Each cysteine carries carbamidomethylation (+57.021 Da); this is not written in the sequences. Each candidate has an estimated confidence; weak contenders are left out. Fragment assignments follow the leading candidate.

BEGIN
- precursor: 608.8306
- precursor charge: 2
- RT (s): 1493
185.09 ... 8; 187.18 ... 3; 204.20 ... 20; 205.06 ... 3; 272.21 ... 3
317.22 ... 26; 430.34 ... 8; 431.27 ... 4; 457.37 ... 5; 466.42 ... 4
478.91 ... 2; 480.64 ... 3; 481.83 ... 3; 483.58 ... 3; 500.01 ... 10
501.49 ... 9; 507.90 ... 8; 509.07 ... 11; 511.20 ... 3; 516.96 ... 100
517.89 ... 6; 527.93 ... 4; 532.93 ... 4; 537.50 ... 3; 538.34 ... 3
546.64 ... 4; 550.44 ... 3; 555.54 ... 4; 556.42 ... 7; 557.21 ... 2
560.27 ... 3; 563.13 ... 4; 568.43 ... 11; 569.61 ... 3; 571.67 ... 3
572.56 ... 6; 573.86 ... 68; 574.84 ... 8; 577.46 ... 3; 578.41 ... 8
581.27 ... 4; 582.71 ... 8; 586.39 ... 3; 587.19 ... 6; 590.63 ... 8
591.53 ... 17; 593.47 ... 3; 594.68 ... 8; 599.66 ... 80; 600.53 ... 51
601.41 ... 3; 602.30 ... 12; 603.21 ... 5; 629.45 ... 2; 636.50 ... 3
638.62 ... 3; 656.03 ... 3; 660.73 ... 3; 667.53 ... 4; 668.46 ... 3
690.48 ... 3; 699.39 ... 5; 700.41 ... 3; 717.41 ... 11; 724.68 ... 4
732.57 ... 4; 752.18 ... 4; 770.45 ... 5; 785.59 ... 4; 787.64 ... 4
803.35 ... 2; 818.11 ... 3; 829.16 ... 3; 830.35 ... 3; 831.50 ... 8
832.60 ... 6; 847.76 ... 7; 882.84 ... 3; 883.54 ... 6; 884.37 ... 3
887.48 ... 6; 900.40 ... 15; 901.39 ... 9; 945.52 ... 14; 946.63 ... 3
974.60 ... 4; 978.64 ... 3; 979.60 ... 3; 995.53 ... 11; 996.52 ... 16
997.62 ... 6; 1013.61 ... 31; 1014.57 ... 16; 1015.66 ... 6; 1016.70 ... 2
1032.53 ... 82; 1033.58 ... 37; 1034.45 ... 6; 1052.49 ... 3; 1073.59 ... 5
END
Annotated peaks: 185.09 [b2], 204.20 [y2], 272.21 [b3], 317.22 [y3], 430.34 [y4], 500.01 [b5], 501.49 [y5], 516.96 [y10^2+], 599.66 [prec-H2O^2+], 602.30 [y6], 603.21 [y6 M+1], 717.41 [y7], 831.50 [y8], 900.40 [b9], 901.39 [b9 M+1], 945.52 [y9], 946.63 [y9 M+1], 995.53 [b10-H2O], 996.52 [b10-NH3], 997.62 [b10-NH3 M+1], 1013.61 [b10], 1014.57 [b10 M+1], 1032.53 [y10], 1033.58 [y10 M+1], 1052.49 [b11-H2O]
Sequences that fit:
#1 AISNNDTALLGK - 99%
PTMs: none
Monoisotopic mass: 1215.6459 Da
Precursor mass error: +0.6 ppm
Bond coverage: 9 of 11
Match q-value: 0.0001
Observed mass: 1215.647 Da
Residues the ladder does not order: A1-I2, G11-K12

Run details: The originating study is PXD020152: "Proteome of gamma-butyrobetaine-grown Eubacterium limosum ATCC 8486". Material from Eubacterium limosum was analysed. Conditions of this sample: strain: ATCC 8486; genome: CP019962.1; material: cells; treatment: gamma-butyrobetaine as growth substrate; dose: 50 mM; medium: defined anaerobic low salt medium. Protein cleavage by trypsin. Instrument for these spectra: Orbitrap Fusion. Expect fragment mass errors of up to 0.5 m/z.